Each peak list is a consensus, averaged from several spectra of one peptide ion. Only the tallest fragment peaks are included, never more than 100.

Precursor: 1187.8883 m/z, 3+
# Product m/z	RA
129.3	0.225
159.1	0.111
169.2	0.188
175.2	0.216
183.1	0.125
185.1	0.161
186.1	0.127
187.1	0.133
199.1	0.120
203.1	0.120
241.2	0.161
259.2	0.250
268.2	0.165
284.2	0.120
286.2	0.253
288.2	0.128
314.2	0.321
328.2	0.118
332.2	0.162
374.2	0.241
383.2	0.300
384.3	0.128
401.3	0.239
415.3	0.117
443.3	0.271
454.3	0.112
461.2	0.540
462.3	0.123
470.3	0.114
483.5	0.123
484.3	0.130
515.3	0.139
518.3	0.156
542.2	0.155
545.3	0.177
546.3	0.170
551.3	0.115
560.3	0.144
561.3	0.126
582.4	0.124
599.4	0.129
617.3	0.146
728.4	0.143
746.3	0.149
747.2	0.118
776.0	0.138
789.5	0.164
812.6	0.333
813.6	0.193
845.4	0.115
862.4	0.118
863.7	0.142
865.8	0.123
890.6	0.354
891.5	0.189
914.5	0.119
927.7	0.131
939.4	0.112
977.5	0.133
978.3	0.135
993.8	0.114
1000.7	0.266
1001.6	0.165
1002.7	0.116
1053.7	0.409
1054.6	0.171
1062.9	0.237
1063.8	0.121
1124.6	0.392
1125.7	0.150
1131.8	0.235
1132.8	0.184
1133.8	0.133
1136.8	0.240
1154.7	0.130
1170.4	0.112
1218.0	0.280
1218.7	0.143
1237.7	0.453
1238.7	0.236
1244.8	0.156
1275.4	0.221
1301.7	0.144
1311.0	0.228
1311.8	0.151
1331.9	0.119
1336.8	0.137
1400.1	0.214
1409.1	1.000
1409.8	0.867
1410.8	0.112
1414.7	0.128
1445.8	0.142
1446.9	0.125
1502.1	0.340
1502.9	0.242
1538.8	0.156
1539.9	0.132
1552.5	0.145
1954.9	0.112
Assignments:
374.2: y3 +ARK
789.5: y7
890.6: y8 +T
1053.7: y9 +Y
1124.6: y10 +A
1237.7: y11 +L
1336.8: y12 +V
1538.8: y14 +TT
977.5: y18^2+
1218.0: y22^2+
1275.4: y23^2+ +D
1311.0: y24^2+ +A
1409.1: y26^2+ +PV
1502.1: y28^2+ +GE
203.1: b2 +DS
332.2: b3 +E
461.2: b4 +E
560.3: b5 +V
617.3: b6 +G
746.3: b7 +E
185.1: b2-H2O
314.2: b3-H2O
443.3: b4-H2O
542.2: b5-H2O
728.4: b7-H2O
175.2: a2
914.5: a9
1062.9: y20^2+ or b20^2+
462.3: b4 isotope
891.5: y8 isotope
1054.6: y9 isotope
1125.7: y10 isotope
1238.7: y11 isotope
1539.9: y14 isotope
Assignment: DSEEVGEPVADYFGITGQETTVLAYTGNEDARK
Estimated probability: 99%
Explained intensity: 44%
Cleavages seen: 18 of 32
Residues whose order the peaks leave open: D1-S2, P8-V9, Y12-I15, T16-E19, G27-D30, A31-K33

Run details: The biological source of the sample is Zea mays. The peptide ions were fragmented by HCD. Fragment masses are of low resolution, good to about 0.5 m/z.